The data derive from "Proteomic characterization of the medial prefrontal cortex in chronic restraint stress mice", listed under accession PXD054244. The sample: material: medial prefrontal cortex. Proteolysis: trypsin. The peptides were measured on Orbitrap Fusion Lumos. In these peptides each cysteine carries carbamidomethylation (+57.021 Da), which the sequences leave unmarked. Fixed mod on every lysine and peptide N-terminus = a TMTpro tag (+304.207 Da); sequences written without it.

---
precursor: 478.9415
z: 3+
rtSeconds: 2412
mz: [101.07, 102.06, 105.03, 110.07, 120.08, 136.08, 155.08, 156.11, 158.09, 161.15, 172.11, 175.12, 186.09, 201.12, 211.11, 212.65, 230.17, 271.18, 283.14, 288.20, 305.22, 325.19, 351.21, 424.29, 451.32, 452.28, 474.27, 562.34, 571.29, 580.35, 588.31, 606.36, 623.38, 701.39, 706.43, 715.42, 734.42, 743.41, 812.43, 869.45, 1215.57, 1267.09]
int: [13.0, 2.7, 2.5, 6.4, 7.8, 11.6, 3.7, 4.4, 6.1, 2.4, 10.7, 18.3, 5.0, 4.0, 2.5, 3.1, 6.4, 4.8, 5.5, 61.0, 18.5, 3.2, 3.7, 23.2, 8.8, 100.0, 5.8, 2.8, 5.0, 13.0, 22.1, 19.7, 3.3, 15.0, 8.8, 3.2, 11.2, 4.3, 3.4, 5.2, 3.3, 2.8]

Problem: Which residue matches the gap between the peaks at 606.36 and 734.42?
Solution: The step is 128.06; glutamine (Q) has residue mass 128.06 and matches it.

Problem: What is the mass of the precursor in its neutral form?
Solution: The value is 1433.803 Da, the product of (m/z − 1.00728) and 3.

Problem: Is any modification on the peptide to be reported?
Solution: Nope.

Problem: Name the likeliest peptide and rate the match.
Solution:
#1 FPGQLNADLR, probability 0.99

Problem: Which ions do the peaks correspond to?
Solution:
mz,ion
101.07,imm. Q
120.08,imm. F
155.08,PG internal
158.09,y1-NH3
175.12,y1
186.09,GQ internal
271.18,y2-NH3
283.14,PGQ internal
288.20,y2
305.22,whole tag
351.21,y6^2
424.29,a1
452.28,b1
474.27,y4
571.29,y5-NH3
588.31,y5
606.36,b3
706.43,a4
734.42,b4
812.43,y7-NH3
869.45,y8-NH3

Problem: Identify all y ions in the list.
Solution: y1, y2, y4, y5 and y6.

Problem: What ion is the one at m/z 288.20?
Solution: m/z 288.20, ion y2, the last 2 residues (LR), charge 1+.